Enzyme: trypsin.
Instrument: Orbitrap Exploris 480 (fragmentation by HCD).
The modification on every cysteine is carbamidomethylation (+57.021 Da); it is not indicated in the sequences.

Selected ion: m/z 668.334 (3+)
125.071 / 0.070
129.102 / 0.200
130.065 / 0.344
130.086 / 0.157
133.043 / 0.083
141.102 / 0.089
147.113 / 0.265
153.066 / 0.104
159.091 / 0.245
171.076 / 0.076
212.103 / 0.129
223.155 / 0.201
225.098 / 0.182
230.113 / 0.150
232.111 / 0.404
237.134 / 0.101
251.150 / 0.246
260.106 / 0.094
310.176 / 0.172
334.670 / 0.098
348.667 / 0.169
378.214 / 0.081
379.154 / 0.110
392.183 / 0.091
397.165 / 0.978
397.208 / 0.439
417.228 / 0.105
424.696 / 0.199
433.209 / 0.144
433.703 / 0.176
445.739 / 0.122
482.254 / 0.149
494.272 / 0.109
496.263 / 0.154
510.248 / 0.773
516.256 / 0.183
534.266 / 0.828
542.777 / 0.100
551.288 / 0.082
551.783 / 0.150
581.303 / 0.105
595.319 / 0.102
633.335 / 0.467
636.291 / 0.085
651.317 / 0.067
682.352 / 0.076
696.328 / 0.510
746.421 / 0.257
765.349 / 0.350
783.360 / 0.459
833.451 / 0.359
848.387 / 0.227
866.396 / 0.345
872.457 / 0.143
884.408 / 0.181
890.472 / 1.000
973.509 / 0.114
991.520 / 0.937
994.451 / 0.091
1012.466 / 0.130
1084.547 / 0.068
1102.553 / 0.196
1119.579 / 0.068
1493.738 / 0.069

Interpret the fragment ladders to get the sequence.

At charge 3+, a precursor m/z of 668.334 gives a neutral mass of 2001.980 Da.

The y ions, taken from the C-terminus, build up from water plus a proton (19.018):
y1 147.113: +128.095 = K
y2 310.176: +163.063 = Y
y3 397.208: +87.032 = S
y4 534.266: +137.058 = H
y5 633.335: +99.069 = V
y6 746.421: +113.086 = L/I
y7 833.451: +87.030 = S
y8 890.472: +57.021 = G
y9 991.520: +101.048 = T
y10 1119.579: +128.059 = Q
y ion 1493.738: +374.159 = a stretch that the mass alone does not identify
How far from the last y ion to MH+? 509.25 = a stretch that the mass alone does not identify

b-ion ladder, read starting at the N-terminus, from a single proton (1.007):
b2 260.106: +259.099 = a gap consistent with C(+57.02) + V, or M + Q
b3 397.165: +137.059 = H
b4 510.248: +113.083 = L/I
b5 696.328: +186.080 = W
b6 783.360: +87.032 = S
b7 884.408: +101.048 = T
b8 1012.466: +128.058 = Q

Combined: (259.099 Da)HLWSTQTGSLVHSYK. These steps give only the mass of each gap. Each L may be isoleucine.

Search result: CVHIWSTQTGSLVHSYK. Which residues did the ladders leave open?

C[Carbamidomethyl]V accounts for the 259.099 gap (calc. 259.099).
Peptide mass: 2001.973 Da (calculated).

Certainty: 99%
What each peak is:
- 147.113: y(1)
- 310.176: y(2)
- 397.208: y(3)
- 534.266: y(4)
- 633.335: y(5)
- 746.421: y(6)
- 833.451: y(7)
- 417.228: y(7)++
- 890.472: y(8)
- 445.739: y(8)++
- 991.520: y(9)
- 496.263: y(9)++
- 1119.579: y(10)
- 1493.738: y(13)
- 260.106: b(2)
- 397.165: b(3)
- 510.248: b(4)
- 696.328: b(5)
- 348.667: b(5)++
- 783.360: b(6)
- 392.183: b(6)++
- 884.408: b(7)
- 1012.466: b(8)
- 129.102: y(1)-H2O
- 130.086: y(1)-NH3
- 516.256: y(4)-H2O
- 973.509: y(9)-H2O
- 1102.553: y(10)-NH3
- 551.288: y(10)-H2O++
- 551.783: y(10)-NH3++
- 379.154: b(3)-H2O
- 765.349: b(6)-H2O
- 866.396: b(7)-H2O
- 433.703: b(7)-H2O++
- 994.451: b(8)-H2O
- 133.043: a(1)
- 232.111: a(2)
- 482.254: a(4)
- 212.103: TQ-H2O internal
- 223.155: HI-CO internal
- 225.098: HS internal
- 230.113: TQ internal
- 237.134: VH internal
- 251.150: HI internal
- 159.091: imm. W